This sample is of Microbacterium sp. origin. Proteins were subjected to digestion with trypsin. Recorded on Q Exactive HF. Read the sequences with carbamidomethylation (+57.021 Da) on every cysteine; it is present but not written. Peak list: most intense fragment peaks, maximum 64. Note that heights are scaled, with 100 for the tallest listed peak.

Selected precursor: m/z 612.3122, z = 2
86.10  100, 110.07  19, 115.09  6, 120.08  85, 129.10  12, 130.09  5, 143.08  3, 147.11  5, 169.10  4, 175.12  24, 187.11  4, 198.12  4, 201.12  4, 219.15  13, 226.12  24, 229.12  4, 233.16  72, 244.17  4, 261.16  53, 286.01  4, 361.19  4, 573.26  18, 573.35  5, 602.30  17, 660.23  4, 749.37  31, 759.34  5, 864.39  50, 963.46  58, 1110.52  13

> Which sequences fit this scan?
1. IFVDFNQANR (very high, 99%)

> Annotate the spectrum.
- y1 +R, 175.12
- y5, 602.30
- y6 +F, 749.37
- y7 +D, 864.39
- y8 +V, 963.46
- b2 +IF, 261.16
- a2, 233.16
- Imm-L/I, 86.10
- Imm-F, 120.08

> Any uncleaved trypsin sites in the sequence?
No missed sites.